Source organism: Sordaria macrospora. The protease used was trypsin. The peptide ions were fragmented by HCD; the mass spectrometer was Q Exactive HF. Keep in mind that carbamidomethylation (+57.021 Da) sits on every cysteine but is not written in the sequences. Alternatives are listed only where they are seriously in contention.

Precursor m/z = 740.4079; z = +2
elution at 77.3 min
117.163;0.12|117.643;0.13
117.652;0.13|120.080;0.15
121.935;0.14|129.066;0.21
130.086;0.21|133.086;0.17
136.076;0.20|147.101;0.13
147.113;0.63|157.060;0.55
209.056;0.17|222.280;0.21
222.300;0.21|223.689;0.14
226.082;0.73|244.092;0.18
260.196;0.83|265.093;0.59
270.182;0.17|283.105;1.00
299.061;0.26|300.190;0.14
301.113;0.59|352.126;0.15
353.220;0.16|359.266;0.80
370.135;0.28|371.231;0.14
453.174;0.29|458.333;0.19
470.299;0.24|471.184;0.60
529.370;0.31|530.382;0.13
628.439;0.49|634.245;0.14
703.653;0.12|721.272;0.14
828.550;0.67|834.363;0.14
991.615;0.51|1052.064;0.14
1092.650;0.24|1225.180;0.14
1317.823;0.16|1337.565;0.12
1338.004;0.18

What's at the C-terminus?
Lysine, symbol K.

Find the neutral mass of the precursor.
Neutral mass = 2 × (m/z − 1.00728) = 1478.801 Da.

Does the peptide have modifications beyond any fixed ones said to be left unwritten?
Yes, this peptide carries formylation on the N-terminus.

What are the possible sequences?
[+27.9949]-QSGSTYSLVAVVLK
Confidence: probable

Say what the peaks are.
b3-H2O 283.105, y2 260.196, y3 359.266, b2-H2O 226.082, y8 828.550, y1 147.113, b5-H2O 471.184, b3 301.113, b1 157.060, y9 991.615, y6 628.439, y5 529.370, b4-H2O 370.135, a1 129.066, y1-NH3 130.086, imm Y 136.076, y4 458.333, b2 244.092, internal-VAV 270.182, b8-H2O 834.363, internal-SLV 300.190, b6-H2O 634.245, internal-SLVA 371.231, b7-H2O 721.272

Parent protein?
CENP-V/GFA domain-containing protein (SMACR_06573, A0A8S8ZSD7), residues 36 to 49.

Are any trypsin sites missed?
Missed cleavages: none.

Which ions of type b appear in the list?
b1, b2 and b3.

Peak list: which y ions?
y1, y2, y3, y4, y5, y6, y8 and y9.